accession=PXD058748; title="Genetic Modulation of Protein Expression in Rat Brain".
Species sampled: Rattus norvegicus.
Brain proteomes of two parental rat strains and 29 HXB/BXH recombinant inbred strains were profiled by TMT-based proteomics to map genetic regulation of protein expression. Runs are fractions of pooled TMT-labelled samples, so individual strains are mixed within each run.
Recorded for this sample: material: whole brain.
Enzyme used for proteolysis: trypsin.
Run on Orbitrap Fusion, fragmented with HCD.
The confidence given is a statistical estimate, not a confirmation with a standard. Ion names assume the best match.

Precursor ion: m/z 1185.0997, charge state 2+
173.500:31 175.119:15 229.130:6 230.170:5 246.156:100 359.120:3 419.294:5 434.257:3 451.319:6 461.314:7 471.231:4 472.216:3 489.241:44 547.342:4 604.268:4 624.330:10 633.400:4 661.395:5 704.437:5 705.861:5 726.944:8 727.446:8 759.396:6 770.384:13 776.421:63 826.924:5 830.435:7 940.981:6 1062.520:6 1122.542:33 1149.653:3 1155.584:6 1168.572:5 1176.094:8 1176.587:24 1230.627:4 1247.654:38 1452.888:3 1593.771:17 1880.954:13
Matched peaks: 175.119 y1 +R, 246.156 y2 +A, 489.241 y4 +QD, 604.268 y5 +D, 830.435 y7 +LI, 1122.542 y9 +YE, 1593.771 y14, 461.314 b1 +(tmtpro)-R, 661.395 b3 +AE, 776.421 b4 +D, 1247.654 b9, 624.330 b9++, 705.861 b10++ +Y, 770.384 b11++ +E, 826.924 b12++ +L, 1880.954 b14 +ID, 940.981 b14++, 1062.520 b16++ +QD, 229.130 y2-NH3, 471.231 y4-H2O, 472.216 y4-NH3, 759.396 b4-NH3, 1230.627 b9-NH3, 633.400 a3, 1176.094 precursor-H2O++, 1176.587 precursor-NH3++, 359.120 int DQD
Top candidate: (tmtpro)-RAEDGSVIDYELIDQDAR
ID confidence: 99%
Lower-ranked matches: none
Modifications: a TMTpro tag on the N-terminus
Precursor mass error: +0.7 ppm
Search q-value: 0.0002
Neutral mass: 2368.185 Da
Residues the ladder does not order: A2-E3, G5-D9, Q15-D16